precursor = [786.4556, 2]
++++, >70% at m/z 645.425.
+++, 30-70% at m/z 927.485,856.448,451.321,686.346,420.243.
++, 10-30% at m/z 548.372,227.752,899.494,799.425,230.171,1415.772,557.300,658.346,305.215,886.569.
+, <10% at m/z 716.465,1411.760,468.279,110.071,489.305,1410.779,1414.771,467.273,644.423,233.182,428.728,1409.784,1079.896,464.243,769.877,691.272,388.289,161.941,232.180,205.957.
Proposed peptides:
  (+304.21)-DHELGAPPK(+304.21): confident
Modified residues: a TMTpro tag on the N-terminus and a TMTpro tag on K9; Monoisotopic mass: 1570.8964 Da; Precursor error: +0.1 ppm; Explained intensity: 76%; Cleavages seen: 8 of 8; Taxon: Homo sapiens
Assigned peaks: Imm-H (110.071) | tag ion (305.215) | b1 (420.243) | b5 2+ (428.728) | y1 (451.321) | b6 2+ (464.243) | y2 (548.372) | b2 (557.300) | y3 (645.425) | a3 (658.346) | b3 (686.346) | y4 (716.465) | b4 (799.425) | b5 (856.448) | y6 (886.569) | a6 (899.494) | b6 (927.485)

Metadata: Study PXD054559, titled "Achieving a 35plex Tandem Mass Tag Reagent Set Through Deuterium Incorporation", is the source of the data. The sample under study is from Homo sapiens. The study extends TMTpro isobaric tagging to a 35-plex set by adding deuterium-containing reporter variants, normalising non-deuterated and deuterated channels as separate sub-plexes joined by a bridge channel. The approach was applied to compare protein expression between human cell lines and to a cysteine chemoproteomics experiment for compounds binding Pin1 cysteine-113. Sample details: material: cells. Protease used: trypsin. Acquired with HCD fragmentation.